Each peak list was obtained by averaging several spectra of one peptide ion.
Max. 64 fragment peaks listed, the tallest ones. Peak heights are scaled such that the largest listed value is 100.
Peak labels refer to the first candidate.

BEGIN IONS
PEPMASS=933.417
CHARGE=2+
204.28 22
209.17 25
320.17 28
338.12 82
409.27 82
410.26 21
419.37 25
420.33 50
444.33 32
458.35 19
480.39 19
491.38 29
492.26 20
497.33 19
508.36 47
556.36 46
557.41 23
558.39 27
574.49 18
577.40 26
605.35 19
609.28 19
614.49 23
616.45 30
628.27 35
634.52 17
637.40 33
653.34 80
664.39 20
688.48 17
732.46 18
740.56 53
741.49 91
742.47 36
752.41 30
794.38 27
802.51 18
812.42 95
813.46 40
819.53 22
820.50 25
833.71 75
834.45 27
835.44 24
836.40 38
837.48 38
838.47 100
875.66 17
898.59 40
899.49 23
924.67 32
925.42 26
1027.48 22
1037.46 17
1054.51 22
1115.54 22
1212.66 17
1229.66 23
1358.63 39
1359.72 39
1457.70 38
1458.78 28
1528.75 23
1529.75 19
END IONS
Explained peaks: 204.28: y2 +GK; 420.33: y4 +SE; 491.38: y5 +A; 628.27: y6 +H; 812.42: y8 +PS; 1027.48: y10 +SQ; 1229.66: y12 +DS; 1358.63: y13 +E; 1457.70: y14 +V; 1528.75: y15 +A; 833.71: y16++ +H; 338.12: b3 +AEH; 409.27: b4 +A; 508.36: b5 +V; 637.40: b6 +E; 752.41: b7 +D; 1054.51: b10 +SSQ; 688.48: b13++ +PSH; 794.38: y8-H2O; 1212.66: y12-NH3; 320.17: b3-H2O; 1037.46: b10-NH3; 480.39: a5; 609.28: a6; 924.67: parent-H2O++; 410.26: b4 13C; 813.46: y8 13C; 1359.72: y13 13C; 1458.78: y14 13C; 1529.75: y15 13C
Putative peptide: AEHAVEDSSQPSHASEGK - confident
PTMs: none; Molecular formula: C75H116N24O32

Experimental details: The sample material stems from Zea mays. Precursors were fragmented using HCD. MS2 resolution: low (0.5 m/z tolerance).